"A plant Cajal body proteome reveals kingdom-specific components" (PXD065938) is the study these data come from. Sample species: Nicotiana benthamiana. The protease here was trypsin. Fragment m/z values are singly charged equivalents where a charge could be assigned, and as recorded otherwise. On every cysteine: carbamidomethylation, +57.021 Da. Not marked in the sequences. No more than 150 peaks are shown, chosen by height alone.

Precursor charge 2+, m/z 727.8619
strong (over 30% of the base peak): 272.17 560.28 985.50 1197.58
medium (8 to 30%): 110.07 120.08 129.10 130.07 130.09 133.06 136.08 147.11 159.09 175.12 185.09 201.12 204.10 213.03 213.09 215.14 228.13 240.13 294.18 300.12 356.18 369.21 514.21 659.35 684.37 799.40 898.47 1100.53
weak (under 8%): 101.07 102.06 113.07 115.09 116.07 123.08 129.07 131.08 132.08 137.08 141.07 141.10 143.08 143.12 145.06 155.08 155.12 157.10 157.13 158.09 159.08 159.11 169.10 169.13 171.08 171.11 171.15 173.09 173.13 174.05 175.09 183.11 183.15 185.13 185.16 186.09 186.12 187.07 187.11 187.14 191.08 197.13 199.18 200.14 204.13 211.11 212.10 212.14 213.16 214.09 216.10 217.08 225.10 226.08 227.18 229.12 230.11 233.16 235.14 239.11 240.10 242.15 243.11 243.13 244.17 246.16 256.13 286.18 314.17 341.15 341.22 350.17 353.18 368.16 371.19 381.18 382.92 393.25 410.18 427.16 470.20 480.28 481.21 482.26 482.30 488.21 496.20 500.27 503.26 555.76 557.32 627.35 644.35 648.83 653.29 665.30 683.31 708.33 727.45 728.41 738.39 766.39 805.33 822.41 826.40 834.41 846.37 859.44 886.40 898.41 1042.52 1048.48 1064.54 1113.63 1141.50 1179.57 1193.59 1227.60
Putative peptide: GTVPDSVDGFSVFK
Assignment confidence: 99%
Chemical formula: C66H99N15O22; Calculated mass: 1453.7089 Da; Matched intensity: 37%; Bonds covered: 12 of 13; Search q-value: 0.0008
Fragment assignments:
F immonium: 120.08
y1-H2O: 129.10
y1-NH3: 130.09
a2: 131.08
b2-H2O: 141.07
y1: 147.11
b2: 159.08
b3-H2O: 240.13
y2: 294.18
internal PDS: 300.12
y3: 393.25
y4: 480.28
internal PDSVD: 514.21
y5: 627.35
y12++: 648.83
y6: 684.37
y7: 799.40
y8: 898.47
y9: 985.50
y10: 1100.53
y11-H2O: 1179.57
y11: 1197.58